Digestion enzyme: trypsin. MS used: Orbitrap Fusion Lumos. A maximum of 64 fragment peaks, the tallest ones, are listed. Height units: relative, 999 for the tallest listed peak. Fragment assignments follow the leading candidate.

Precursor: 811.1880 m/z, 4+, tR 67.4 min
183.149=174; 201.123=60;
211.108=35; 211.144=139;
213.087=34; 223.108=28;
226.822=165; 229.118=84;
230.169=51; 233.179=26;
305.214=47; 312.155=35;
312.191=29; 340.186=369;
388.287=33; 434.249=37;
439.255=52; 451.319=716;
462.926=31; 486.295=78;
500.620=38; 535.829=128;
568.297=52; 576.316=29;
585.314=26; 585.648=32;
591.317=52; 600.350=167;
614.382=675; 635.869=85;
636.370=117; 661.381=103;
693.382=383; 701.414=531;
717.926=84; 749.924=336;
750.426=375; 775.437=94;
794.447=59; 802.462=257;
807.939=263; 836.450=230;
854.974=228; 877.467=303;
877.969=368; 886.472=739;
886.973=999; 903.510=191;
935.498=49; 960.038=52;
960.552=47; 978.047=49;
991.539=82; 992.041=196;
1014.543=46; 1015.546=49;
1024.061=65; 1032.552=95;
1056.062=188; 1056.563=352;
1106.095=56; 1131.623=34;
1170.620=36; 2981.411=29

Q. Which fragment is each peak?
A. 451.319 is y1 | 614.382 is y2 | 701.414 is y3 | 802.462 is y4 | 903.510 is y5 | 1032.552 is y6 | 1131.623 is y7 | 486.295 is b3^2 | 535.829 is b4^2 | 600.350 is b5^2 | 635.869 is b6^2 | 693.382 is b7^2 | 749.924 is b8^2 | 886.472 is b11^2 | 991.539 is b13^2 | 1056.062 is b14^2 | 1014.543 is y6-18 | 877.467 is b11-18^2 | 183.149 is int PI-28 | 201.123 is int VE-28 | 211.108 is int VE-18 | 211.144 is int PI | 229.118 is int VE | 312.191 is int TPI | 340.186 is int PIE | 439.255 is int PIEV | 568.297 is int PIEVE | 305.214 is intact tag | 636.370 is b6^2 iso1 | 750.426 is b8^2 iso1 | 877.969 is b11-18^2 iso1 | 886.973 is b11^2 iso1 | 1015.546 is y6-18 iso1 | 1056.563 is b14^2 iso1

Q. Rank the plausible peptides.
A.
  [TMTpro]-M[Oxidation]SK[TMTpro]VEADLN[Deamidated]GTPIEVETTSYK[TMTpro] (confidence 95%)

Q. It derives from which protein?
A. Major outer membrane protein (Bd0427, Q6MQN4), residues 213 to 233.

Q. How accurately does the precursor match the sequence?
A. theoretical_mz=811.1887; error=-0.9 ppm.